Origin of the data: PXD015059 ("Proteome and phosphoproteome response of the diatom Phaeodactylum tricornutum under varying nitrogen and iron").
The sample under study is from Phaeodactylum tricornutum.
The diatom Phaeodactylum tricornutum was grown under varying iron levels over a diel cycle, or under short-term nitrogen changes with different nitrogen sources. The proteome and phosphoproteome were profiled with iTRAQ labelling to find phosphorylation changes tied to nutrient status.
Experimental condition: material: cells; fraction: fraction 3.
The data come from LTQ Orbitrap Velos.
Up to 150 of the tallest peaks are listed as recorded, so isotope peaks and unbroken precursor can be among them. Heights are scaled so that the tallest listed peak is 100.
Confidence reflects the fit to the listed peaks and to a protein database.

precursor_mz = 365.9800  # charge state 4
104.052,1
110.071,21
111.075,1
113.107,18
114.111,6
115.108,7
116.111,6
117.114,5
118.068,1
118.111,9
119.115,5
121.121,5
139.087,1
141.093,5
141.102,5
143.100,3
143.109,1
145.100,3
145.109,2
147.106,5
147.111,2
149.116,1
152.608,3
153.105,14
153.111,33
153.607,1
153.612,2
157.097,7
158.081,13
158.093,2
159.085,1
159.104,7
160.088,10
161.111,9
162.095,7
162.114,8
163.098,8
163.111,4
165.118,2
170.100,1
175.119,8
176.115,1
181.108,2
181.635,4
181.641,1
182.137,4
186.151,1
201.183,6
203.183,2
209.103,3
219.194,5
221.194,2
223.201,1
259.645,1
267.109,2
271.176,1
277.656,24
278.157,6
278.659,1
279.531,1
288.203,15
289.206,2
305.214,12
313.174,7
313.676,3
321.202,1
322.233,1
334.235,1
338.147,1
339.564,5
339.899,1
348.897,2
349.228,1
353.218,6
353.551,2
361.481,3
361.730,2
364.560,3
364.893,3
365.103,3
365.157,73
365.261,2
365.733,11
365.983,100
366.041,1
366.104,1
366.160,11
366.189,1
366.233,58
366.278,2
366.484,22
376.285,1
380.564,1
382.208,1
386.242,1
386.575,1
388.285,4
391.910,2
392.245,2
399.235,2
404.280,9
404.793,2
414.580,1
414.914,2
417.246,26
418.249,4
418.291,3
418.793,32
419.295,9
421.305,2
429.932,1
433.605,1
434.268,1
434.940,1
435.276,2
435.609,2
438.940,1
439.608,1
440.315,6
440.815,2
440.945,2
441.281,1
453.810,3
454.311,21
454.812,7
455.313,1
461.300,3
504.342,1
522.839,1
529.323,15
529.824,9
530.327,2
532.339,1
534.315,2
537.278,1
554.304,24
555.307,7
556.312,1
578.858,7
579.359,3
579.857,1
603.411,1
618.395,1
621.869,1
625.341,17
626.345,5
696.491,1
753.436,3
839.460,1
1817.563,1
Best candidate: [iTRAQ8plex]-VK[iTRAQ8plex]AHELR
Chance of being right: 0.99
PTMs: an iTRAQ 8-plex tag on the N-terminus and an iTRAQ 8-plex tag on K2; Formula: C51[13C]14H113N19[15N]2O16; Monoisotopic mass: 1459.9085 Da; Intensity explained: 52%; Bonds covered: 6 of 6; Precursor neutral mass: 1459.891 Da; Order not fixed by the main ion series: none
Explained peaks:
- y1, 175.119
- y2, 288.203
- y3, 417.246
- y4, 554.304
- y4^2, 277.656
- y5, 625.341
- y5^2, 313.174
- y6^2, 529.323
- y6^3, 353.218
- b1, 404.280
- b2^2, 418.793
- b3^2, 454.311
- b4^2, 522.839
- b4^3, 348.897
- b5^3, 391.910
- y1-NH3, 158.093
- y2-NH3, 271.176
- y3-H2O, 399.235
- y4-NH3, 537.278
- a1, 376.285
- precursor-H2O^4, 361.481
- precursor-NH3^4, 361.730
- precursor^4, 365.983
- internal AH-CO, 181.108
- internal AH, 209.103
- internal HE, 267.109
- internal AHE, 338.147
- internal K[iTRAQ8plex]A, 504.342
- immonium H, 110.071
- whole tag, 305.214
- tag reporter, 113.107
- tag reporter, 114.111
- tag reporter, 115.108
- tag reporter, 116.111
- tag reporter, 117.114
- tag reporter, 118.111
- tag reporter, 119.115
- tag reporter, 121.121
- immonium H M+1, 111.075
- y4^2 M+1, 278.157
- y4^2 M+2, 278.659
- y2 M+1, 289.206
- y5^2 M+1, 313.676
- b4^3 M+1, 349.228
- y6^3 M+1, 353.551
- b5^3 M+1, 392.245
- y3 M+1, 418.249
- b2^2 M+1, 419.295
- b3^2 M+1, 454.812
- b3^2 M+2, 455.313
- y6^2 M+1, 529.824
- y6^2 M+2, 530.327
- y4 M+1, 555.307
- y4 M+2, 556.312
- y5 M+1, 626.345